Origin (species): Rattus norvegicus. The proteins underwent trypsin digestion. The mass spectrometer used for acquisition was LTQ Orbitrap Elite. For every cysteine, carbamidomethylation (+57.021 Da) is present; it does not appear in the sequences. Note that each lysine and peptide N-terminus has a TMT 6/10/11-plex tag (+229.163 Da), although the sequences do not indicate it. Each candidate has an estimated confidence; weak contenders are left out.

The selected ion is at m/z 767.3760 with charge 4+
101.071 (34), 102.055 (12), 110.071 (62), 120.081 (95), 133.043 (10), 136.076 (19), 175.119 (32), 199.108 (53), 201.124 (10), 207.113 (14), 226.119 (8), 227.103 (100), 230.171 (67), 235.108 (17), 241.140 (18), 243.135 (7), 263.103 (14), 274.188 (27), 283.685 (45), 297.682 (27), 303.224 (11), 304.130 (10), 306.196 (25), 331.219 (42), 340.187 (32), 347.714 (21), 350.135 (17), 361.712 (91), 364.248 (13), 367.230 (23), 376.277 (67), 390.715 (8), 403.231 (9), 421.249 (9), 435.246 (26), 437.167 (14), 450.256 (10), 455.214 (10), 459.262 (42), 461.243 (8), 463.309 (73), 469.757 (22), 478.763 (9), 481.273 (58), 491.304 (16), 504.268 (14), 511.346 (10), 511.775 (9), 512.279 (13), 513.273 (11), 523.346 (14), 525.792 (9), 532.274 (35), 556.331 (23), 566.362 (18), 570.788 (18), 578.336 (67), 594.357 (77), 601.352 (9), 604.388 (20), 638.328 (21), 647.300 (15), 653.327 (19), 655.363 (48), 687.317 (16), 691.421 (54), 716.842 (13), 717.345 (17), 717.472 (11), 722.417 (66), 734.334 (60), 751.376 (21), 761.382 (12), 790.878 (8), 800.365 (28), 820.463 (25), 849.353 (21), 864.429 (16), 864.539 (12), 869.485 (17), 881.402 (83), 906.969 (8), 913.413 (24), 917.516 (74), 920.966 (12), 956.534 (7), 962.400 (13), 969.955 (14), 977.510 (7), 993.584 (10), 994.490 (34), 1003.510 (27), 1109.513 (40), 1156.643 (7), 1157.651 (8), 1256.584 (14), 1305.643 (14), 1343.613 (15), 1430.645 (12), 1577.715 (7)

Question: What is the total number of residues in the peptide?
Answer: It contains 22 residues.

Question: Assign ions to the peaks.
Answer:
376.277	y1 +K
463.309	y2 +S
578.336	y3 +D
691.421	y4 +L
820.463	y5 +E
917.516	y6 +P
459.262	y6++
331.219	b1 +T
556.331	b3 +PQ
849.353	b12++
962.400	b14++ +PE
450.256	y6-H2O++
687.317	b10-H3PO4++
800.365	b12-H3PO4++
913.413	b14-H3PO4++
969.955	b15-H3PO4++
303.224	a1
340.187	PEL internal
455.214	PELD internal
101.071	imm(Q)
102.055	imm(E)
133.043	imm(C(cam))
230.171	whole tag

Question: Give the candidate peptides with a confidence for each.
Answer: TPQPCS(ph)RPAS(ph)PEPELLPELDSK
Estimated probability: 0.99